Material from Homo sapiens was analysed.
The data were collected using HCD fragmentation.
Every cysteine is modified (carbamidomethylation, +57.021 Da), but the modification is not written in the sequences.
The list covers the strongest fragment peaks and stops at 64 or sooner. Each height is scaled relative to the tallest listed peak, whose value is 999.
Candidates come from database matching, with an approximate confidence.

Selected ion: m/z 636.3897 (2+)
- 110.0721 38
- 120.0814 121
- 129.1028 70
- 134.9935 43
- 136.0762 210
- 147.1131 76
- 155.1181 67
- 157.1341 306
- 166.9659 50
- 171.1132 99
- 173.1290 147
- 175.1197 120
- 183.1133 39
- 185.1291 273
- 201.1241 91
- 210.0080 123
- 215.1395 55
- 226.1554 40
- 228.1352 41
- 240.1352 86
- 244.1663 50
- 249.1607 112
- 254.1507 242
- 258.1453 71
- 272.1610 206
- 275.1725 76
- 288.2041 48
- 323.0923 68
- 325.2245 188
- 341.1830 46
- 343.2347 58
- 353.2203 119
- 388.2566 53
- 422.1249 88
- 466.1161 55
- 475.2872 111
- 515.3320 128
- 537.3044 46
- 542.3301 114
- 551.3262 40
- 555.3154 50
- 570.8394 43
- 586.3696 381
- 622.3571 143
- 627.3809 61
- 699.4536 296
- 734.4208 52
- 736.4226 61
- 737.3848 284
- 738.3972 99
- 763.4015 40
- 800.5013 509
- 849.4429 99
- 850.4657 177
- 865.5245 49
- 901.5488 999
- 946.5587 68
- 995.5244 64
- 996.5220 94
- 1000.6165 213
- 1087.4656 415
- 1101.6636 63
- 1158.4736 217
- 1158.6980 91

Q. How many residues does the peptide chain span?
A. Length: 12 residues.

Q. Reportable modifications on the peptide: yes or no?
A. No modification to report.

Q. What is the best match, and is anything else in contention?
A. IGTVTTLANILR
Certainty: confident, 99%

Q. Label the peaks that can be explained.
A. 901.5488 = y8+ | 800.5013 = y7+ | 586.3696 = y5+ | 157.1341 = internal-LA-CO | 699.4536 = y6+ | 185.1291 = internal-LA | 254.1507 = b3-H2O+ | 1000.6165 = y9+ | 272.1610 = b3+ | 173.1290 = internal-TV-CO | 515.3320 = y4+ | 175.1197 = y1+ | 353.2203 = b4-H2O+ | 542.3301 = y10-H2O++ | 171.1132 = b2+ | 201.1241 = internal-TV | 1158.6980 = y11+ | 240.1352 = internal-GTV-H2O | 258.1453 = internal-GTV | 1101.6636 = y10+ | 627.3809 = precursor-H2O++ | 215.1395 = internal-TL | 244.1663 = a3+ | 555.3154 = b6-H2O+ | 288.2041 = y2+ | 570.8394 = y11-H2O++ | 228.1352 = internal-NI | 183.1133 = internal-TV-H2O

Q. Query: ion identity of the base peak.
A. m/z 901.5488 is y8+: the last 8 residues (TTLANILR), charge 1+.

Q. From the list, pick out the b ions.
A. b2 and b3.